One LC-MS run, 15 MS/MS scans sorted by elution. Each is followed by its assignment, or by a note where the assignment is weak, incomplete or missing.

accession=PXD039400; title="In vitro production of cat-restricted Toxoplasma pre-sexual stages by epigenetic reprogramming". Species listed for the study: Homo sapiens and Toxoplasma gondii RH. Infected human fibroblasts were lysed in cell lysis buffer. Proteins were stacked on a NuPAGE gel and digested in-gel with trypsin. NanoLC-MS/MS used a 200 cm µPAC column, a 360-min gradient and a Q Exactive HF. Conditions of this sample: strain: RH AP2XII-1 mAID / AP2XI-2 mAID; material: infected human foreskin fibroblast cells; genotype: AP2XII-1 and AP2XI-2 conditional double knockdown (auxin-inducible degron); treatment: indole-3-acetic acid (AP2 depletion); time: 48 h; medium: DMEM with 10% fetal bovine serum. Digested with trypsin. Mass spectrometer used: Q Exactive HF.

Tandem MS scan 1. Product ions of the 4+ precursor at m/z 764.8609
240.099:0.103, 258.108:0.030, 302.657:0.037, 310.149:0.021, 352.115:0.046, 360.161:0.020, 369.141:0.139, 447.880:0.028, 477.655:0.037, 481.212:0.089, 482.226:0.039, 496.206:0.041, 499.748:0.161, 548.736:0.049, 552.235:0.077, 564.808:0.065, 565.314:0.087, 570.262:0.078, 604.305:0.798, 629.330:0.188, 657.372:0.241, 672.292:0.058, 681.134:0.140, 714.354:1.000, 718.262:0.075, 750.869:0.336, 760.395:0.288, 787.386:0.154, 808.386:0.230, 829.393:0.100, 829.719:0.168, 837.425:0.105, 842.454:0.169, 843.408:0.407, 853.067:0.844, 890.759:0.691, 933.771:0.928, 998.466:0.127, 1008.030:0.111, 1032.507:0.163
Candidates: {"EQELAQRPSDSEADGADEGTKKPQGAGER": "very likely, 90%"}
Mass error: +2.2 ppm
Fragment matches:
  240.099 b2-H2O
  258.108 b2
  369.141 b3-H2O
  482.226 b4-H2O
  564.808 y11 2+
  565.314 y11 2+ M+1
  629.330 y12 2+
  714.354 y7
  750.869 y15 2+
  808.386 y16 2+
  829.393 y24 3+
  837.425 b7-H2O
  842.454 y8
  853.067 y25 3+
  890.759 y26 3+
  933.771 y27 3+

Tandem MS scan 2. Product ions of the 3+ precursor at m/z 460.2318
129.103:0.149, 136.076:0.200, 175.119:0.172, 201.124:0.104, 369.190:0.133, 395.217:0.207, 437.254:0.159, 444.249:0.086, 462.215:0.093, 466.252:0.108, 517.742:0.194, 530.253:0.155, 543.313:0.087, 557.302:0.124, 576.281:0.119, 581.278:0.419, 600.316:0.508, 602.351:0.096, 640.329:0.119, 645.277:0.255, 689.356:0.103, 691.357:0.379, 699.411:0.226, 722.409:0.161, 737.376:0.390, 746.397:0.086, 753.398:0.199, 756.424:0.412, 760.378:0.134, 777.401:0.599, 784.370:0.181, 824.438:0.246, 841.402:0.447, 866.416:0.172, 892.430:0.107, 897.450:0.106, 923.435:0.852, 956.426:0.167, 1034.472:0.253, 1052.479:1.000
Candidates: {"INVEGEHYVYR": "near certain, 99%"}
Mass error: +4.2 ppm
Fragment matches:
  136.076 immonium Y
  175.119 y1
  369.190 y5 2+
  437.254 y3
  462.215 y7 2+
  517.742 y8-H2O 2+
  576.281 y9 2+
  600.316 y4
  737.376 y5
  866.416 y6
  923.435 y7
  1034.472 y8-H2O
  1052.479 y8

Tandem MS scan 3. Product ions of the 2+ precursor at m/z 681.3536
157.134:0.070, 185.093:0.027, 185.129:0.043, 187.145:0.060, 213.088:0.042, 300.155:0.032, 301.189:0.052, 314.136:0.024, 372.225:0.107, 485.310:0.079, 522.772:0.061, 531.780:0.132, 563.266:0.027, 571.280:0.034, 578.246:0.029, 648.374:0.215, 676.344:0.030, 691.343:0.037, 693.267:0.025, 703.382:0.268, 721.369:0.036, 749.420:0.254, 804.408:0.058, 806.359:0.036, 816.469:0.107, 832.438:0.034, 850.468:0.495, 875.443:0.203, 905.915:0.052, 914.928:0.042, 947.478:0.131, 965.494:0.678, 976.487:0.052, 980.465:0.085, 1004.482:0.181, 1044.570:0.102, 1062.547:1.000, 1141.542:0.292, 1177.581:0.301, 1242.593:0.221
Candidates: {"ALDPDTTYIAGPK": "near certain, 99%"}
Mass error: +3.8 ppm
Fragment matches:
  157.134 a2
  185.093 internal DP-CO
  185.129 b2
  213.088 internal DP
  300.155 b3
  301.189 y3
  314.136 internal PDT
  372.225 y4
  485.310 y5
  522.772 y10-H2O 2+
  531.780 y10 2+
  578.246 internal PDTTY
  648.374 y6
  749.420 y7
  850.468 y8
  947.478 y9-H2O
  965.494 y9
  1062.547 y10
  1177.581 y11
Probably mixed in: TLEEEAKTHEAQIQEMR/3 at m/z 681.67, with y4 563.266, y5 676.344, y6 804.408, y7 875.443, y8 1004.482, y9 1141.542, y10 1242.593

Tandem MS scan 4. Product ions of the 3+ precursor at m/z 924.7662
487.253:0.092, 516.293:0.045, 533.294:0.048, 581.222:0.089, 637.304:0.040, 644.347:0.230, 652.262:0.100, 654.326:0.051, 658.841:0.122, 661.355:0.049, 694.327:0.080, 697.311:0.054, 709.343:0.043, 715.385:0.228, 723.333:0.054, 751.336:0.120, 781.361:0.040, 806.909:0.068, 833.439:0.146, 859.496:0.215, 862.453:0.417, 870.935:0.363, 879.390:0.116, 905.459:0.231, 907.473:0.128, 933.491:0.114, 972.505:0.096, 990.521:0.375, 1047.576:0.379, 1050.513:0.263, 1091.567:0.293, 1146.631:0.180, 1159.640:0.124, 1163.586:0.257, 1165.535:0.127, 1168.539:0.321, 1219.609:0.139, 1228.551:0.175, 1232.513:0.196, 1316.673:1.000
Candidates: {"MSEETGGAGPGEGPQAPGATGAFAGAAVGGGR": "very likely, 90%"}
Mass error: +7.2 ppm
Fragment matches:
  516.293 y6
  644.347 y8
  658.841 y16 2+
  715.385 y9
  806.909 y19 2+
  862.453 y10
  933.491 y11
  990.521 y12
  1091.567 y13
  1219.609 y15
  1316.673 y16

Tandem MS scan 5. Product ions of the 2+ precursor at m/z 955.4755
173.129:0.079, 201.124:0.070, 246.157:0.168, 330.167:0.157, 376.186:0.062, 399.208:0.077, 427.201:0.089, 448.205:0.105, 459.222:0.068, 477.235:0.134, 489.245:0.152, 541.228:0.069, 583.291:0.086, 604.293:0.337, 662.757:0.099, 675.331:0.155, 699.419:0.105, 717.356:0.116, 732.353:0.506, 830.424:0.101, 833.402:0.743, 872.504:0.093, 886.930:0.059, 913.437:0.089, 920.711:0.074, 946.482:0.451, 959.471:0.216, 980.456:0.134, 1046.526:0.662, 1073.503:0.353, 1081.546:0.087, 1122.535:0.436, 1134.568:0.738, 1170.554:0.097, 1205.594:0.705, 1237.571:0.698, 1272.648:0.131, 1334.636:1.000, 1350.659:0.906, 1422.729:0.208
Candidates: {"TVEFVEASTLTGAGVDDAK": "near certain, 99%"}
Mass error: +2.5 ppm
Fragment matches:
  173.129 a2
  201.124 b2
  330.167 b3
  376.186 internal VEF
  448.205 y4
  459.222 b4-H2O
  477.235 b4
  604.293 y6
  675.331 y7
  717.356 y15 2+
  732.353 y8
  833.402 y9
  946.482 y10
  1134.568 y12
  1205.594 y13
  1334.636 y14

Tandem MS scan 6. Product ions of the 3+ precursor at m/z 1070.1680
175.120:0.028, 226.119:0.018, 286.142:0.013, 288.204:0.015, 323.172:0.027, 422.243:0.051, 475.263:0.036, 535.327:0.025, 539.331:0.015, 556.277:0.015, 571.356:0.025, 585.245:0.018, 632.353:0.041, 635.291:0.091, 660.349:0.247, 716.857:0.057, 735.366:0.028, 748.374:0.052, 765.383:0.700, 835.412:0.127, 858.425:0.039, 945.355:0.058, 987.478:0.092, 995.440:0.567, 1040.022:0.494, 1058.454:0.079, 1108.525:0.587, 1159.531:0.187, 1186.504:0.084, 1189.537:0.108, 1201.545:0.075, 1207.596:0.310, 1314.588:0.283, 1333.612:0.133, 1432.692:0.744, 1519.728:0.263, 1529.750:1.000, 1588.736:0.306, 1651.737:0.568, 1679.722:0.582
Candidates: {"LRDFQPTEGDSSVSC(cam)PPQVLC(cam)SLC(cam)TAQR": "near certain, 99%"}
Mass error: +2.3 ppm
Fragment matches:
  175.120 y1
  226.119 internal QP
  323.172 internal PPQ
  422.243 internal PPQV
  475.263 y4
  535.327 internal PPQVL
  632.353 a5
  635.291 y5
  660.349 b5
  716.857 y12 2+
  748.374 y6
  765.383 y13 2+
  835.412 y7
  987.478 b8
  995.440 y8
  1108.525 y9
  1159.531 b10
  1207.596 y10
  1333.612 b12
  1432.692 b13
  1519.728 b14
  1529.750 y13
  1651.737 a15
  1679.722 b15
Probably mixed in: VDALSPQLQQLAC(cam)EC(cam)YSR/2 at m/z 1069.51, with b3 286.142, y4 585.245, y7 945.355, y9 1186.504

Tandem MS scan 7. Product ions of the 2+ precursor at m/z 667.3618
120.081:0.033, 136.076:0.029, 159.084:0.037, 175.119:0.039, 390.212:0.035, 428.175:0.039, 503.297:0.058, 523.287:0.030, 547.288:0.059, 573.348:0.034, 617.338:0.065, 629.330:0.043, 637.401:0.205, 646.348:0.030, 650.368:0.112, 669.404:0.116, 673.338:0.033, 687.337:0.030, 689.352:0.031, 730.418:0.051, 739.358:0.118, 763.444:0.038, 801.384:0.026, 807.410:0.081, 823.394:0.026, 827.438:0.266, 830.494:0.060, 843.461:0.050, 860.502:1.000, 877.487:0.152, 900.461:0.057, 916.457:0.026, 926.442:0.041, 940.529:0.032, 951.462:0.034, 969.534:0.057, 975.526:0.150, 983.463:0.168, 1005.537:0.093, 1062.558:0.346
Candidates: {"TGLSDPLFLAGSR": "near certain, 99%"}
Mass error: +4.0 ppm
Fragment matches:
  120.081 immonium F
  175.119 y1
  390.212 y4
  503.297 y5
  650.368 y6
  763.444 y7
  843.461 y8-NH3
  860.502 y8
  975.526 y9
  1062.558 y10

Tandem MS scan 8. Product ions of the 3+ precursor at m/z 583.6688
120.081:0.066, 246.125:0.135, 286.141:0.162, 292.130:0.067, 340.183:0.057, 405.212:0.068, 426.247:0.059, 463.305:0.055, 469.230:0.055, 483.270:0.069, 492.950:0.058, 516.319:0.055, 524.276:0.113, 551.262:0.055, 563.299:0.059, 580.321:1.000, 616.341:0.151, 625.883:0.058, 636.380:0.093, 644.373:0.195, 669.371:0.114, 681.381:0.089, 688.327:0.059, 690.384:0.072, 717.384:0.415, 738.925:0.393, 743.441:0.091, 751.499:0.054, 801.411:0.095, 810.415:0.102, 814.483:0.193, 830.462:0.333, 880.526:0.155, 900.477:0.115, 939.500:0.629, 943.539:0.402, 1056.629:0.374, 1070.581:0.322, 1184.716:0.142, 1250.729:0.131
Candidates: {"LLGGAPGLGLVLHC(cam)PFK": "very likely, 90%"}
Mass error: +2.2 ppm
Fragment matches:
  120.081 immonium F
  551.262 y4
  669.371 y12 2+
  688.327 y5
  801.411 y6
  900.477 y7
  1070.581 y9
Probably mixed in: LGDIYQLLLHPGPPGR/3 at m/z 582.66, with b3 286.141, y4 426.247, y5 483.270, y6 580.321, y7 717.384, y8 830.462, y10 1056.629

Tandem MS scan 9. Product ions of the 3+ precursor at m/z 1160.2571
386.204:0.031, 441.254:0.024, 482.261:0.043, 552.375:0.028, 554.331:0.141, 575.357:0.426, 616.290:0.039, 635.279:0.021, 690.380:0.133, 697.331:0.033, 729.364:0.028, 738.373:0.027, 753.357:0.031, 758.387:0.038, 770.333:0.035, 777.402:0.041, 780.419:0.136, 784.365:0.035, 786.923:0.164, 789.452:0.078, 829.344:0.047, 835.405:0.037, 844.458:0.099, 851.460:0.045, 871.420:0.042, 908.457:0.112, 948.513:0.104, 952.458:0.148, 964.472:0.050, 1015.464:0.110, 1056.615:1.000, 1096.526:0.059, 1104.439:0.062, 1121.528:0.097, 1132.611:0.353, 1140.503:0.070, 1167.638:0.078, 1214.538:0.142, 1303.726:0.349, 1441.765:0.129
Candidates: {"AVQSPGATGDADGSPVDAGLASLEQQPAVVDPAFLK": "toss-up, 60%"}
Fragment matches:
  386.204 b4
  482.261 internal PAVVD
  575.357 y5
  690.380 y6
  789.452 y7
  1056.615 y10
  1167.638 y11-NH3
  1214.538 b14
  1441.765 y13

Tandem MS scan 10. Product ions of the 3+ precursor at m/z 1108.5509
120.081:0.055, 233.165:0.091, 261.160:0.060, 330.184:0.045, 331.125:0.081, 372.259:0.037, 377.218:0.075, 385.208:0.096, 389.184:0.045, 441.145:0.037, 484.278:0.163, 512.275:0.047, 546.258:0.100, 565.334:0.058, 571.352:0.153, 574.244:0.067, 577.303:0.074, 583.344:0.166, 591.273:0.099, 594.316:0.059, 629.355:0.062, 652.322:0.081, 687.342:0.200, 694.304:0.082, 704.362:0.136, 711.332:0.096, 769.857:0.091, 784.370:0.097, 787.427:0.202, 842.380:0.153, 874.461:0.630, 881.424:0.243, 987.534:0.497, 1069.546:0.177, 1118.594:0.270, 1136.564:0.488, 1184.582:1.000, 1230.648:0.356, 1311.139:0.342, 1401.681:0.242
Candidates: {"FLSENLPSTVVVLTDDSM(ox)EGWISTDAQKPK": "very likely, 90%"}
Mass error: +0.9 ppm
Fragment matches:
  120.081 immonium F
  233.165 a2
  261.160 b2
  330.184 b3-H2O
  331.125 internal SEN
  372.259 y3
  385.208 y7-H2O 2+
  484.278 internal PSTVV
  571.352 y5
  574.244 b5-NH3
  583.344 internal PSTVVV
  591.273 b5
  687.342 b6-NH3
  704.362 b6
  787.427 y7
  874.461 y8
  987.534 y9
  1230.648 y11

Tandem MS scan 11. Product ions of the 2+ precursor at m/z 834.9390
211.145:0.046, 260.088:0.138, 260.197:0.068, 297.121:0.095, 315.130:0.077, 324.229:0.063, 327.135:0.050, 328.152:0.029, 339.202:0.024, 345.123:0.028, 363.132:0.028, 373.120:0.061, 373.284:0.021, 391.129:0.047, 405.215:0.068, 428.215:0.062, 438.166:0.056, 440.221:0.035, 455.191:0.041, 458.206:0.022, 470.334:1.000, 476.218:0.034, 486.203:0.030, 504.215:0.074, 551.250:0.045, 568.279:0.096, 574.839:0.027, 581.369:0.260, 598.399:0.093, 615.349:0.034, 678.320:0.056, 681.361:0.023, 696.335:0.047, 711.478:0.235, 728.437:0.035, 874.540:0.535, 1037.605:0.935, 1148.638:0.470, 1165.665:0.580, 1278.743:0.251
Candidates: {"GDSMLQYYLQPLLK": "near certain, 99%"}
Mass error: +2.5 ppm
Fragment matches:
  211.145 internal PL
  260.088 b3
  260.197 y2
  324.229 internal PLL
  327.135 internal YY
  339.202 internal LQP
  363.132 a4
  373.120 b4-H2O
  373.284 y3
  391.129 b4
  405.215 internal LQY
  440.221 internal YYL
  455.191 internal QYY
  470.334 y4
  476.218 a5
  486.203 b5-H2O
  504.215 b5
  568.279 internal LQYY
  581.369 y5-NH3
  598.399 y5
  711.478 y6
  874.540 y7
  1037.605 y8
  1148.638 y9-NH3
  1165.665 y9
  1278.743 y10

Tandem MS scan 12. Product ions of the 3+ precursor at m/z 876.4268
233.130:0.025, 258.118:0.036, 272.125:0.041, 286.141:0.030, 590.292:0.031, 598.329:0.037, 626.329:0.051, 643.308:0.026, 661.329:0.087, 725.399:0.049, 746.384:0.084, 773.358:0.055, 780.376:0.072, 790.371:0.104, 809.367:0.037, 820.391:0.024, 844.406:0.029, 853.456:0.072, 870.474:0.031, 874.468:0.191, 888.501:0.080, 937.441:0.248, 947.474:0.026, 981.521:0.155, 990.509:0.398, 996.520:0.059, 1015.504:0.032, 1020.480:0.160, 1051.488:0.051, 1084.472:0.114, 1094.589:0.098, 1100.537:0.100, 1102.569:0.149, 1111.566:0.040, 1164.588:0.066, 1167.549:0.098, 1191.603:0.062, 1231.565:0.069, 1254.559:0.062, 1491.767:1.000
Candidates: {"LLDHFVQQLSQSFM(ox)FEANEATR": "near certain, 99%"}
Mass error: +3.8 ppm
Fragment matches:
  590.292 y5
  626.329 b5
  643.308 y6-H2O
  661.329 y6
  725.399 b6
  790.371 y7
  853.456 b7
  937.441 y8
  981.521 b8
  1020.480 y9-CH4SO
  1084.472 y9
  1094.589 b9
  1167.549 b20-H2O 2+

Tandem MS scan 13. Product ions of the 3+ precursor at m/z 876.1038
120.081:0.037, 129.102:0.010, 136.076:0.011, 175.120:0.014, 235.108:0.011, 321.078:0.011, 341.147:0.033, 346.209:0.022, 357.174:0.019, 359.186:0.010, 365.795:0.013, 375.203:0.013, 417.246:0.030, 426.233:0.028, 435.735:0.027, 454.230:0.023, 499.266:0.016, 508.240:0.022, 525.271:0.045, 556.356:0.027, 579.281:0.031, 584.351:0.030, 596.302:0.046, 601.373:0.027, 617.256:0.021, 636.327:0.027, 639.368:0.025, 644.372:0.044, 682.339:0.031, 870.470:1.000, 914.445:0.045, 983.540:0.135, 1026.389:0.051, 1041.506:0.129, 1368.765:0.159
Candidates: {"LLLNFLGM(ox)C(cam)TSDDFLPENLAAQK": "very likely, 90%"}
Mass error: +2.9 ppm
Fragment matches:
  120.081 immonium F
  129.102 y1-H2O
  341.147 internal PEN
  346.209 y3
  357.174 internal ENL
  375.203 internal LNF
  417.246 y4
  435.735 y8 2+
  454.230 internal LPEN
  525.271 internal PENLA
  584.351 b5-NH3
  596.302 internal PENLAA
  601.373 b5
  644.372 y6
  870.470 y8
  983.540 y9

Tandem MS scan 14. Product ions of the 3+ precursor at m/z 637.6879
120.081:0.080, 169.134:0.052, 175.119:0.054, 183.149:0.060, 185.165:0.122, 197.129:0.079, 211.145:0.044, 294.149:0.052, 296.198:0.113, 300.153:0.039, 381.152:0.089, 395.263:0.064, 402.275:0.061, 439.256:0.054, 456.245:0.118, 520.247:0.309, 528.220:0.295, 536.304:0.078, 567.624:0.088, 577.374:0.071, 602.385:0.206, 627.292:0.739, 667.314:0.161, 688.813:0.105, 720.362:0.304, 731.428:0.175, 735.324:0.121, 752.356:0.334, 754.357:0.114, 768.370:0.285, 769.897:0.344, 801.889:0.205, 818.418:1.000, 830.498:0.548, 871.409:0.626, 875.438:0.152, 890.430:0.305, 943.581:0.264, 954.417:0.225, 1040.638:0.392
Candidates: {"NHEFVPFPLVESIAALK": "near certain, 99%"}
Mass error: +6.1 ppm
Fragment matches:
  120.081 immonium F
  169.134 internal VP-CO
  183.149 internal PL-CO
  197.129 internal VP
  211.145 internal PL
  381.152 b3
  402.275 y4
  439.256 internal PLVE
  528.220 b4
  602.385 y6
  627.292 b5
  731.428 y7
  830.498 y8
  871.409 b7
  943.581 y9
  1040.638 y10

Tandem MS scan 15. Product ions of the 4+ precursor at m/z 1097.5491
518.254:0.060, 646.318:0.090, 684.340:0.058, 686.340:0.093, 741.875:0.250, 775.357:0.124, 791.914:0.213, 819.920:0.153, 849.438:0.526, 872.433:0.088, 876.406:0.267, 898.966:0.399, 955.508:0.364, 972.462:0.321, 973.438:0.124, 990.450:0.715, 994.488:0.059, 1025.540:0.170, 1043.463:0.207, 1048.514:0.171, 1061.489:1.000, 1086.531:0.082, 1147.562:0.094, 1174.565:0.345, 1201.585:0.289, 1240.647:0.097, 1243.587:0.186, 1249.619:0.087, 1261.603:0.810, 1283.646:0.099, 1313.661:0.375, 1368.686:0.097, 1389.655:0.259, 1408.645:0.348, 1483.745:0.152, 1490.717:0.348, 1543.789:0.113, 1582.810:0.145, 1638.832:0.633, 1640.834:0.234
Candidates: {"SKPVLDKEQEESLVDVLSAQTEAVEATTQSLANTEQDVER": "very likely, 90%"}
Mass error: +2.5 ppm
Fragment matches:
  518.254 y4
  646.318 y5
  686.340 y12-H2O 2+
  775.357 y6
  791.914 b14 2+
  849.438 b15 2+
  876.406 y7
  898.966 b16 2+
  955.508 b17 2+
  972.462 y18-H2O 2+
  973.438 y8-NH3
  990.450 y8
  1025.540 b19-H2O 2+
  1043.463 y9-H2O
  1061.489 y9
  1174.565 y10
  1243.587 y11-H2O
  1261.603 y11
  1283.646 b11
  1389.655 y12
  1483.745 b13
  1490.717 y13
  1582.810 b14